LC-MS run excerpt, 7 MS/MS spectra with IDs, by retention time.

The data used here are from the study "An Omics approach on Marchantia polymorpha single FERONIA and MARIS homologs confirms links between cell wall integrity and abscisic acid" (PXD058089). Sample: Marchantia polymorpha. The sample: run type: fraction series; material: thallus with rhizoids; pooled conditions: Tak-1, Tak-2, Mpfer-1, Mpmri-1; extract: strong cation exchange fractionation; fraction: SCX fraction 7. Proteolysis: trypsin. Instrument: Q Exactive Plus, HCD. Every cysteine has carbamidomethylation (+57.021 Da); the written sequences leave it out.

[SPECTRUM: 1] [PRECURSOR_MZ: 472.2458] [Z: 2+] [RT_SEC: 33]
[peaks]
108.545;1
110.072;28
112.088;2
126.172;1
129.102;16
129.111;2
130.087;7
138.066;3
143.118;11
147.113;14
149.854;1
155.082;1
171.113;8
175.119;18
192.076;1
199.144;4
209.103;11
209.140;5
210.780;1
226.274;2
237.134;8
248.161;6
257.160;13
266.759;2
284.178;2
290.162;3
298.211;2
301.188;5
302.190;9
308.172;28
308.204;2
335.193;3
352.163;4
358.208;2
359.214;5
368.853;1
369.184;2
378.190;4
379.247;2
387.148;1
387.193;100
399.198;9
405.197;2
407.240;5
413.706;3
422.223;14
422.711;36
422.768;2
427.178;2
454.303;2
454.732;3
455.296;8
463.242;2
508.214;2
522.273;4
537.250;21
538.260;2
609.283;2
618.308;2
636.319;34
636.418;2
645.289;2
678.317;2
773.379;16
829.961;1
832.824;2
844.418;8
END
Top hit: VAHVDSSTK - 99%
Molecular formula: C39H66N12O15; Calculated mass: 942.4771 Da; Bonds covered: 8 of 8
Explained peaks:
110.07 imm H
129.10 y1-H2O
130.09 y1-NH3
143.12 a2
147.11 y1
171.11 b2
209.10 int AH
209.14 int HV-CO
237.13 int HV
248.16 y2
290.16 b3-H2O
308.17 b3
335.19 y3
352.16 int HVD
378.19 y7-H2O++
379.25 a4
387.19 y7++
405.20 y4-NH3
407.24 b4
413.71 y8-H2O++
422.22 y4
422.71 y8++
463.24 prec-H2O++
537.25 y5
618.31 y6-H2O
636.32 y6
678.32 b7-H2O
773.38 y7
844.42 y8

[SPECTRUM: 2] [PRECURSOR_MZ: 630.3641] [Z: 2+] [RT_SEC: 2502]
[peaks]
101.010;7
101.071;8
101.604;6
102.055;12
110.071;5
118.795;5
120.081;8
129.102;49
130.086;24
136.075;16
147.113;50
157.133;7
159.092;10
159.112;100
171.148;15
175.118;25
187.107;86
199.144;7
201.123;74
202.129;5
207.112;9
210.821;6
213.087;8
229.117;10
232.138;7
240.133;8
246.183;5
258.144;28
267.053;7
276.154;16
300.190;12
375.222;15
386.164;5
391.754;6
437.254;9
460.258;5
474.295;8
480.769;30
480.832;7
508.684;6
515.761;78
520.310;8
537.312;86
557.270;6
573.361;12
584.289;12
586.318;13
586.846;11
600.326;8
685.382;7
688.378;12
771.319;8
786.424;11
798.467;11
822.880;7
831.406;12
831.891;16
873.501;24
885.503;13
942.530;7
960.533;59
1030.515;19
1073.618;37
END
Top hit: SVLSGKDVVVEK - 99%
Molecular formula: C55H98N14O19; Calculated mass: 1258.7133 Da; Bonds covered: 10 of 11
Explained peaks:
102.06 imm E
129.10 y1-H2O
130.09 y1-NH3
147.11 y1
159.11 a2
171.15 int VV-CO
187.11 b2
199.14 int VV
201.12 int LS
202.13 int LS M+1
229.12 int VE
258.14 y2-H2O
276.15 y2
300.19 b3
375.22 y3
437.25 y8++
474.30 y4
480.77 y9++
537.31 y10++
573.36 y5
586.85 y11++
688.38 y6
786.42 b8
798.47 y7-H2O
873.50 y8
885.50 b9
942.53 y9-H2O
960.53 y9
1073.62 y10

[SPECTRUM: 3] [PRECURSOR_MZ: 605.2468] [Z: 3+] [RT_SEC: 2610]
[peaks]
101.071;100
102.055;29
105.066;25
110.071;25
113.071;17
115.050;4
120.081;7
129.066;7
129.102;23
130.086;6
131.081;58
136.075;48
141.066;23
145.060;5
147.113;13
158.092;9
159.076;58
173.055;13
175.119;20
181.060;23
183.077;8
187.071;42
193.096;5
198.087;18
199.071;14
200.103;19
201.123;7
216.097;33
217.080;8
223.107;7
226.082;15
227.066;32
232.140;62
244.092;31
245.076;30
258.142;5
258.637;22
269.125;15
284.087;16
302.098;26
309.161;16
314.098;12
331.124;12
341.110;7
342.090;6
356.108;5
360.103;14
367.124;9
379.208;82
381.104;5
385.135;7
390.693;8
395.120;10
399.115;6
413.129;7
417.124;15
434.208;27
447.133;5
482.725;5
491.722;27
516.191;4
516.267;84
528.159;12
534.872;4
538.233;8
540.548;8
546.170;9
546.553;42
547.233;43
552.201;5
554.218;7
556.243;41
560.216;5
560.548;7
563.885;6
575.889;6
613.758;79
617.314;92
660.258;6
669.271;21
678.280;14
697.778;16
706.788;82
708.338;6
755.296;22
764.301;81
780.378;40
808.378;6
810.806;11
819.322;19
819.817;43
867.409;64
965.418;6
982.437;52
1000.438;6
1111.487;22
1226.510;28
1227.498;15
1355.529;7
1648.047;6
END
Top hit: ASQDGEDEDSYTHFGR - 99%
Molecular formula: C74H104N22O32; Calculated mass: 1812.7187 Da; Bonds covered: 14 of 15
Explained peaks:
101.07 imm Q
102.06 imm E
110.07 imm H
120.08 imm F
131.08 a2
136.08 imm Y
141.07 b2-H2O
145.06 int DG-CO
158.09 y1-NH3
159.08 b2
173.06 int DG
175.12 y1
187.07 int GE
198.09 int SQ-H2O
216.10 int SQ
217.08 int ED-CO
227.07 int ED-H2O
232.14 y2
244.09 int QD
245.08 int ED
258.64 y4++
269.13 b3-H2O
284.09 int DGE-H2O
302.10 int DGE
309.16 y5++
331.12 int SQD
342.09 int DED-H2O
360.10 int DED
379.21 y3
385.14 b4-NH3
390.69 y6++
417.12 int DGED
434.21 y7++
447.13 int DEDS
491.72 y8++
516.27 y4
547.23 y9-H2O++
556.24 y9++
613.76 y10++
617.31 y5
669.27 y11-H2O++
678.28 y11++
697.78 y12-H2O++
706.79 y12++
755.30 y13-H2O++
764.30 y13++
780.38 y6
819.32 y14-H2O++
819.82 y14-NH3++
867.41 y7
965.42 y8-NH3
982.44 y8
1111.49 y9
1226.51 y10

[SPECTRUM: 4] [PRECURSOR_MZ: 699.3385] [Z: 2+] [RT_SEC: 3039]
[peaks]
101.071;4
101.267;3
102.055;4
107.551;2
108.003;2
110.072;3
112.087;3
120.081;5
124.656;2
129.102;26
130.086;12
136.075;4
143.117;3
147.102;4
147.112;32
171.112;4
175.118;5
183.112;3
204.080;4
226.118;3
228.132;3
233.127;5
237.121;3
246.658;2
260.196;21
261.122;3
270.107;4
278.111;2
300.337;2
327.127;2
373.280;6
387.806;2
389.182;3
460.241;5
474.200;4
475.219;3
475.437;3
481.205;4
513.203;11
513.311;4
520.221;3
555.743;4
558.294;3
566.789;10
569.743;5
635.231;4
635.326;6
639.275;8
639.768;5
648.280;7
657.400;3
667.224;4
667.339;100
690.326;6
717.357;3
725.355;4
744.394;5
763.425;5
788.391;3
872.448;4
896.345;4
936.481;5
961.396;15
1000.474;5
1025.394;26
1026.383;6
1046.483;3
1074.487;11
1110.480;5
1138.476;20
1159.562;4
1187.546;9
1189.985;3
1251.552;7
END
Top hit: SM[+15.9949]REDGGFEIIK - 99%
Molecular formula: C59H96N16O21S; Calculated mass: 1396.6657 Da; Bonds covered: 6 of 11
Explained peaks:
102.06 imm E
112.09 imm R-NH3
120.08 imm F
129.10 y1-H2O
130.09 y1-NH3
147.11 y1
260.20 y2
373.28 y3
513.20 b9++
520.22 b4
569.74 b10++
667.34 prec-CH4SO++
690.33 prec-H2O++
763.43 y7
896.35 b8
961.40 b9-CH4SO
1025.39 b9
1074.49 b10-CH4SO
1110.48 a10
1138.48 b10
1251.55 b11

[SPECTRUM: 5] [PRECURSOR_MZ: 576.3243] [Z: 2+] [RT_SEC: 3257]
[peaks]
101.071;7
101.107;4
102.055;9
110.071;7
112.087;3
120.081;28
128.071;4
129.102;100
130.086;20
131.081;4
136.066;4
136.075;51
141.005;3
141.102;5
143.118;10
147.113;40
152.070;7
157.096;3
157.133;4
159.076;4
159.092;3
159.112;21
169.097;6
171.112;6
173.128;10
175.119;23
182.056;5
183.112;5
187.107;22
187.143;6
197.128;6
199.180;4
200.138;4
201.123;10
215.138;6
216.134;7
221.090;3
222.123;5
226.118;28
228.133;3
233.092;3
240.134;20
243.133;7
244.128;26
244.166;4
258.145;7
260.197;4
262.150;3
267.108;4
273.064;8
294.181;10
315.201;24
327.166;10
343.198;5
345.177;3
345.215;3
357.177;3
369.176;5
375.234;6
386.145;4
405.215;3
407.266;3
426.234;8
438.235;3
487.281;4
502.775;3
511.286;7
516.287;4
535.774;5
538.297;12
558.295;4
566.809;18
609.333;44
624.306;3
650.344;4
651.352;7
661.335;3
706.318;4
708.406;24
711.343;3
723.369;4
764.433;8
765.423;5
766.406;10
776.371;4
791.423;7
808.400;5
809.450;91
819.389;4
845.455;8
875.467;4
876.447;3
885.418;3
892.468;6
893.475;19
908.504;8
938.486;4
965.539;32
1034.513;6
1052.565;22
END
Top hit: VSGVTVAYTVR - 99%
Molecular formula: C51H86N14O16; Calculated mass: 1150.6346 Da; Bonds covered: 9 of 10
Explained peaks:
112.09 imm R-NH3
129.10 int GV-CO
136.08 imm Y
143.12 int VA-CO
157.10 int GV
159.11 a2
169.10 b2-H2O
171.11 int VA
173.13 int VT-CO
175.12 y1
183.11 int VT-H2O
187.11 b2
201.12 int VT
216.13 a3
226.12 b3-H2O
240.13 int GVT-H2O
244.13 b3
258.15 int GVT
315.20 a4
343.20 b4
345.18 int SGVT
375.23 y3
426.23 b5-H2O
538.30 y4
609.33 y5
708.41 y6
809.45 y7
965.54 y9
1052.57 y10

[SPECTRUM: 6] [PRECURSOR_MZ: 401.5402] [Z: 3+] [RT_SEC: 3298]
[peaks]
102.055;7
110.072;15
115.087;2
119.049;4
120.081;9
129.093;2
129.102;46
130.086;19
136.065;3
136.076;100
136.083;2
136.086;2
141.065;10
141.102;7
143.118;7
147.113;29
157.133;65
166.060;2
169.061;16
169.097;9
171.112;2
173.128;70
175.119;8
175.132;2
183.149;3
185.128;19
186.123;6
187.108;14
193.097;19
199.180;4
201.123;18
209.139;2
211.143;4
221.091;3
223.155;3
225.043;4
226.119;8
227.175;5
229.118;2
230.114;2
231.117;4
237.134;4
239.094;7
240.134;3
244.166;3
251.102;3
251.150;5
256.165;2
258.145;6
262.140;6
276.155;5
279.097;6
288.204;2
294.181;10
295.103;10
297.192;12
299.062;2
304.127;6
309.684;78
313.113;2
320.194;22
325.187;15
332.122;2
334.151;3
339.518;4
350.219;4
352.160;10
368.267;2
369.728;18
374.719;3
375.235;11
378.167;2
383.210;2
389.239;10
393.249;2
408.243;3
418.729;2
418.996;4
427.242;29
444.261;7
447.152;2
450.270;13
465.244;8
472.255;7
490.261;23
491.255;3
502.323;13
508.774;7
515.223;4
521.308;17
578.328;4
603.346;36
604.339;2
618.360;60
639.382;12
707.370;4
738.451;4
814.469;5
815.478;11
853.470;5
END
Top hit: EGYDVHILEK - 99%
Molecular formula: C54H83N13O18; Calculated mass: 1201.5979 Da; Bonds covered: 8 of 9
Explained peaks:
102.06 a1
110.07 imm H
129.10 y1-H2O
130.09 y1-NH3
136.08 imm Y
147.11 y1
169.06 b2-H2O
258.15 y2-H2O
276.16 y2
320.19 y5++
332.12 b3-H2O
339.52 y8+++
350.22 int VHI
352.16 int DVH
369.73 y6++
378.17 int YDV
389.24 y3
418.73 y7-NH3++
427.24 y7++
447.15 b4-H2O
465.24 int DVHI
502.32 y4
508.77 y8++
515.22 int YDVH
639.38 y5
738.45 y6
853.47 y7

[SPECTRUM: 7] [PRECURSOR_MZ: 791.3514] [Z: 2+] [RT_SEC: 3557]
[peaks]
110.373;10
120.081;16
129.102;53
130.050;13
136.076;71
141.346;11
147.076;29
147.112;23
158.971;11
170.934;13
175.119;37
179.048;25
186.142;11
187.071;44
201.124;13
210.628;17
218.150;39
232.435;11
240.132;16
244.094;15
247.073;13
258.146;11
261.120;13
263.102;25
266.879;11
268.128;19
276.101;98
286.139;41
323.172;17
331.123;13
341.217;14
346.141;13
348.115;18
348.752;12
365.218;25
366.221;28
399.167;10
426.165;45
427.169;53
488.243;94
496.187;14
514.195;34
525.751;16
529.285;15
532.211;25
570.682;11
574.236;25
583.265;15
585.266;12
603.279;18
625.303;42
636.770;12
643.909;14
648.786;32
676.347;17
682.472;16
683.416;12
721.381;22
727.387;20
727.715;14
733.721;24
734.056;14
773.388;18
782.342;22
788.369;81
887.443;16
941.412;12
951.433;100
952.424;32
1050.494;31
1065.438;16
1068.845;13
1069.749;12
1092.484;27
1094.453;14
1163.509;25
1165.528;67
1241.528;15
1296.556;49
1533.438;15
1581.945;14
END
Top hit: EGVMDVYYHPSER - 99%
Molecular formula: C69H100N18O23S; Calculated mass: 1580.6929 Da; Bonds covered: 9 of 12
Explained peaks:
136.08 imm Y
175.12 y1
187.07 b2
247.07 int MD
258.15 a3
268.13 b3-H2O
286.14 b3
346.14 int VMD
399.17 b4-H2O
488.24 y4
514.20 b5-H2O
525.75 y8++
532.21 b5
583.27 y9++
625.30 y5
648.79 y10++
782.34 prec-H2O++
788.37 y6
951.43 y7
1050.49 y8
1094.45 b9
1165.53 y9
1296.56 y10